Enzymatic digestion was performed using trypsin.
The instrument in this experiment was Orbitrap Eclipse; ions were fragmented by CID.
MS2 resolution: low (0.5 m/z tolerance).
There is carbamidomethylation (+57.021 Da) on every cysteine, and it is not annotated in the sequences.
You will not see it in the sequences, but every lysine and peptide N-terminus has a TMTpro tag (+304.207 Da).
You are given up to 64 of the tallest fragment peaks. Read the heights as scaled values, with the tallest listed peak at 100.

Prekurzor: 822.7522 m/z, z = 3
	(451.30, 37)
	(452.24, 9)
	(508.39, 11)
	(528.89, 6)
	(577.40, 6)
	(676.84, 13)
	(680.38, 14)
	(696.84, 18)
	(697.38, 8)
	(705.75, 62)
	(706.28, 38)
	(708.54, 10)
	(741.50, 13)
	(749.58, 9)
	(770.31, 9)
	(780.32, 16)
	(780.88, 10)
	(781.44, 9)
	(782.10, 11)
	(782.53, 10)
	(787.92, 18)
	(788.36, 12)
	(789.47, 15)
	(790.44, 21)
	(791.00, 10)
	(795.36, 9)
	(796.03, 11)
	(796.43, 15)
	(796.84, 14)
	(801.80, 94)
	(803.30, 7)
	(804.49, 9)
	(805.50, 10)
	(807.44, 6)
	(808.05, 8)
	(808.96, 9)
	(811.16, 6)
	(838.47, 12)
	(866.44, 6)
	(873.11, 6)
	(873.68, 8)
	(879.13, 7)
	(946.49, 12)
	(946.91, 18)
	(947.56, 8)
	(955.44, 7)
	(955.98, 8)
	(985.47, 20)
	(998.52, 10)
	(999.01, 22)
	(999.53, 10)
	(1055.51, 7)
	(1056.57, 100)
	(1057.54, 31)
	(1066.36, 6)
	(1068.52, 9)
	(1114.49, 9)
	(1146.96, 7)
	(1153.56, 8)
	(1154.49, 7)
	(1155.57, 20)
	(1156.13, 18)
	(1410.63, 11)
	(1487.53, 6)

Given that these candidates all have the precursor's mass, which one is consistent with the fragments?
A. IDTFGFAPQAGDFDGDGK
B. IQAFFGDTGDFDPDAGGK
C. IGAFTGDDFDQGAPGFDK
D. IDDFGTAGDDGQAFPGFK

A

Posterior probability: 99%
Labelled peaks:
ion	m/z
y(1)	451.30
y(1) isotope	452.24
y(2)	508.39
b(7)^2+	528.89
b(8)^2+	577.40
b(10)^2+	676.84
y(4)	680.38
y(11)^2+	706.28
y(12)^2+	741.50
y(5)	795.36
b(5)	838.47
b(6)	985.47
b(17)-H2O^2+	999.53
b(7)	1056.57
y(7)	1057.54
y(8)	1114.49
b(8)	1153.56
b(8) isotope	1154.49
y(11)	1410.63